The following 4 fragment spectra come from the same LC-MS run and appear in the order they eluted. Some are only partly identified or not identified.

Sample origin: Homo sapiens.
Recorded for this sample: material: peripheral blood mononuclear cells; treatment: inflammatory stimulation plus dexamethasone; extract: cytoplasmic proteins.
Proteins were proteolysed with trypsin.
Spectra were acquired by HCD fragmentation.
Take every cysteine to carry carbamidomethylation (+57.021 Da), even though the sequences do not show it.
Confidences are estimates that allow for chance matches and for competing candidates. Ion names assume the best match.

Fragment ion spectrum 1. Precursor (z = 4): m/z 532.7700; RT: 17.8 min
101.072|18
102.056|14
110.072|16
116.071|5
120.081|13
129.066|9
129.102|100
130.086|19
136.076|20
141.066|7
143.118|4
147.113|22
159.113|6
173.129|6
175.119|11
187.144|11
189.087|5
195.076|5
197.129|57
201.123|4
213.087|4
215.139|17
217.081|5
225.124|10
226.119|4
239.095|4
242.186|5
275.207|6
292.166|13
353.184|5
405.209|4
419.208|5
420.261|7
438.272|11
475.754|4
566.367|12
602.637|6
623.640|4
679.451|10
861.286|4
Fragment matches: [(147.113, "y1 +K"), (275.207, "y2 +K"), (438.272, "y3 +Y"), (566.367, "y4 +K"), (679.451, "y5 +I"), (129.102, "y1-H2O"), (130.086, "y1-NH3"), (420.261, "y3-H2O"), (225.124, "b2-H2O"), (353.184, "b3-H2O"), (102.056, "a1"), (215.139, "a2"), (101.072, "immonium Q"), (136.076, "immonium Y")]
Suggested sequence: ELQEM[Oxidation]DKDDESLIKYKK
Conf.: 90%
Other possibilities: none in contention
Formula: C91H150N22O34S

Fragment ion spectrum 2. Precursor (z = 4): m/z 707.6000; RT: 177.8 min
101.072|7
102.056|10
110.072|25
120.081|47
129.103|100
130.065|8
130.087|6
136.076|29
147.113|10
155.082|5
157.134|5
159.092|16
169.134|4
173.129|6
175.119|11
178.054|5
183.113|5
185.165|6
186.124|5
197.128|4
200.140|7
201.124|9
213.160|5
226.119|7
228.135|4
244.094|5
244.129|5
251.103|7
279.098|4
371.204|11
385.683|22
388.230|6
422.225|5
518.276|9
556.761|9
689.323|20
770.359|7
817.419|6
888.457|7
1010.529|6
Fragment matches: [(147.113, "y1 +K"), (422.225, "y4 +TSS"), (371.204, "b3 +RVD"), (518.276, "b4 +F"), (770.359, "b6 +HD"), (385.683, "b6++"), (556.761, "b9++ +VQD"), (129.103, "y1-H2O"), (130.087, "y1-NH3"), (101.072, "immonium Q"), (102.056, "immonium E"), (110.072, "immonium H"), (120.081, "immonium F"), (136.076, "immonium Y")]
Suggested sequence: RVDFHDVQDYADNIKAQLFETSSK at M+1
Conf.: 90%
Other possibilities: none in contention
Formula: C124H188N34O42

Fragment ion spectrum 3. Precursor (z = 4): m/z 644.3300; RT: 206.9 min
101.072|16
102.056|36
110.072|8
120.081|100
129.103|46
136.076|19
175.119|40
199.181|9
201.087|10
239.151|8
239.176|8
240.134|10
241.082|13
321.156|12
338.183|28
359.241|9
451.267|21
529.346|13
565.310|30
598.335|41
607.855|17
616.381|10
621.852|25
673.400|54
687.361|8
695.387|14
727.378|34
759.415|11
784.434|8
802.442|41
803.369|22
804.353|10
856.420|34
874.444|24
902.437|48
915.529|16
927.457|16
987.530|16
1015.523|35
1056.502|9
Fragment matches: [(175.119, "y1 +R"), (338.183, "y2 +Y"), (451.267, "y3 +L"), (598.335, "y4 +F"), (727.378, "y5 +E"), (856.420, "y6 +E"), (927.457, "y7 +A"), (1056.502, "y8 +E"), (565.310, "b9++"), (621.852, "b10++ +L"), (695.387, "b11++ +F"), (321.156, "y2-NH3"), (239.151, "b2-H2O"), (240.134, "b2-NH3"), (201.087, "internal EA"), (101.072, "immonium Q"), (102.056, "immonium E"), (120.081, "immonium F"), (136.076, "immonium Y")]
Suggested sequence: KQVEVFRQNLFQ[Deamidated]EAEEFLYR
Conf.: 65%
Other possibilities: KQVEVFRQNLFQEAEEFLYR at M+1 (35%)

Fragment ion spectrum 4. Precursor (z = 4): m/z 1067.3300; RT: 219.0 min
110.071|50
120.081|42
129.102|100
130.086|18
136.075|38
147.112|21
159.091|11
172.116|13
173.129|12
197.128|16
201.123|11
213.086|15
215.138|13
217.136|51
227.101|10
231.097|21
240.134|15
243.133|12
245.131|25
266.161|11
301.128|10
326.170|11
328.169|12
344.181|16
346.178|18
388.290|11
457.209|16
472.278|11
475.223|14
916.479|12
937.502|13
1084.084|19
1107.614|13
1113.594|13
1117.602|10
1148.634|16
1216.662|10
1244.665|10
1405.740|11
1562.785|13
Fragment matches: [(147.112, "y1 +K"), (388.290, "y3 +LK"), (937.502, "y7"), (1107.614, "y9 +AV"), (1244.665, "y10 +H"), (1084.084, "y18++"), (1216.662, "y20++ +HK"), (245.131, "b2 +ML"), (346.178, "b3 +T"), (475.223, "b4 +E"), (916.479, "b8"), (129.102, "y1-H2O"), (130.086, "y1-NH3"), (328.169, "b3-H2O"), (457.209, "b4-H2O"), (217.136, "a2"), (173.129, "internal SI-CO"), (197.128, "internal LT-H2O"), (201.123, "internal SI"), (213.086, "internal TE-H2O"), (215.138, "internal LT"), (231.097, "internal TE"), (243.133, "internal EL"), (266.161, "internal HK"), (301.128, "internal YH"), (326.170, "internal LTE-H2O"), (344.181, "internal LTE"), (110.071, "immonium H"), (120.081, "immonium F"), (136.075, "immonium Y")]
Suggested sequence: MLTELEKALNSIIDVYHKYSLIKGNFHAVYRDDLKK at M+1
Conf.: 85%
Other possibilities: none in contention
Formula: C195H310N50O55S